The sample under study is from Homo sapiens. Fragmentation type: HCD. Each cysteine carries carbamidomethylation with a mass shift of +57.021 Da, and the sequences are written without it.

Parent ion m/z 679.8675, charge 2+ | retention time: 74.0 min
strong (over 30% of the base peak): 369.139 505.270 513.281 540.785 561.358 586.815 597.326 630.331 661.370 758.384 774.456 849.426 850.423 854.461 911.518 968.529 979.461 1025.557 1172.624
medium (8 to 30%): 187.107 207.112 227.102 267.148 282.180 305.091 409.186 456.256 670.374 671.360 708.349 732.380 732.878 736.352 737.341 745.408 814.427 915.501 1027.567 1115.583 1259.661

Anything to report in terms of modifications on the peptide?
No modification to report.

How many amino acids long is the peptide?
It contains 12 residues.

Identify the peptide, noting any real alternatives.
VSFGGHLRPELF (prob. 99%)

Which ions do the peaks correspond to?
187.107 = b2, 227.102 = internal PE, 456.256 = y7++, 505.270 = y4, 513.281 = y9++, 540.785 = b10++, 586.815 = y10++, 597.326 = b11++, 630.331 = y11++, 661.370 = y5, 671.360 = prec-NH3++, 774.456 = y6, 854.461 = b8, 911.518 = y7, 968.529 = y8, 1025.557 = y9, 1172.624 = y10, 1259.661 = y11

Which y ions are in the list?
y4, y5, y6, y7, y8, y9, y10 and y11.